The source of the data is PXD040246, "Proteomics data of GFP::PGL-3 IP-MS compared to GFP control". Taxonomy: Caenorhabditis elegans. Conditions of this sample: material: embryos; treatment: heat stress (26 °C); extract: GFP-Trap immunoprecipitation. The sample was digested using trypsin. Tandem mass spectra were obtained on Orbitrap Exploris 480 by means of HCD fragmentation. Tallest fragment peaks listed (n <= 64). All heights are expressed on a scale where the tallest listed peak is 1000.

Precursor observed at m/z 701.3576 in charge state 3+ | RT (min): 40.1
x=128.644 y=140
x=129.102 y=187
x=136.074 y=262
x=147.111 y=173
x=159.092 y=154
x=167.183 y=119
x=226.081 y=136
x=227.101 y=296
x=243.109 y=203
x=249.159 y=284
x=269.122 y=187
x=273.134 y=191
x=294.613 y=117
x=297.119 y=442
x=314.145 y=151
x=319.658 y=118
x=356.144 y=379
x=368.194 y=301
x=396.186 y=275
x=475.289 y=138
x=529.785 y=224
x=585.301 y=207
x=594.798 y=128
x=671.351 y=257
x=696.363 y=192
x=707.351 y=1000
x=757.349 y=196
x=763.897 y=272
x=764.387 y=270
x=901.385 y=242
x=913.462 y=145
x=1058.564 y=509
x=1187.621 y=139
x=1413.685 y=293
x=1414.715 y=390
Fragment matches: y1 +K at 147.11 | y9 at 1058.56 | y9^2+ at 529.79 | y10 +E at 1187.62 | y12 +PE at 1413.69 | y12^2+ at 707.35 | y13^2+ +L at 763.90 | b2 +QN at 243.11 | b3 +A at 314.15 | y1-18 at 129.10 | y10-18^2+ at 585.30 | b2-17 at 226.08 | b3-17 at 297.12 | b4-17 at 396.19 | b6-18 at 671.35 | internal PE at 227.10 | internal PEE at 356.14 | imm(Y) at 136.07
Best match: QNAVYLPEEPYSHSNLIK [90%]
Elemental formula: C95H144N24O30; Error: +1.4 ppm; Explained intensity: 62%; Bond coverage: 7 of 17; Species: Caenorhabditis elegans; Precursor neutral mass: 2101.051 Da; Order not shown by the fragments: Q1-N2, V4-Y5, P7-E8, P10-I17